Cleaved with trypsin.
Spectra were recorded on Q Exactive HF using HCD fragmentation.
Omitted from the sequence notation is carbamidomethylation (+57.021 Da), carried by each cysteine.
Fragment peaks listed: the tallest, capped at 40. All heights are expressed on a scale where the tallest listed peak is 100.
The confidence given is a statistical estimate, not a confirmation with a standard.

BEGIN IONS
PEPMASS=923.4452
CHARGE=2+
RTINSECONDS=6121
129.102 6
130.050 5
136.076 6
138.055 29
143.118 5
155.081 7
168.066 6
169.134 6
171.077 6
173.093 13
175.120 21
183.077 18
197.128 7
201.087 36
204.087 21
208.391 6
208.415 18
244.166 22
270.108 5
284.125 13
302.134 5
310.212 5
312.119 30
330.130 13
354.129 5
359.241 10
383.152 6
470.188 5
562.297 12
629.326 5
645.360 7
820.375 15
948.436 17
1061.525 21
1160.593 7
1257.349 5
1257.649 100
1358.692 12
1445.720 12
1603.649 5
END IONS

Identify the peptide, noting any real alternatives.
EAEASTPVLQEESSVNR [almost certain]

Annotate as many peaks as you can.
175.120 -> y1, 562.297 -> y5, 820.375 -> y7, 948.436 -> y8, 1061.525 -> y9, 1160.593 -> y10, 1257.649 -> y11, 629.326 -> y11 2+, 1358.692 -> y12, 1445.720 -> y13, 201.087 -> b2, 330.130 -> b3, 183.077 -> b2-H2O, 312.119 -> b3-H2O, 383.152 -> b4-H2O, 470.188 -> b5-H2O, 173.093 -> a2, 302.134 -> a3, 169.134 -> internal PV-CO, 197.128 -> internal PV, 310.212 -> internal PVL

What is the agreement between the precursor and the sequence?
Referenced to the computed m/z of 923.4449, the error is +0.4 ppm.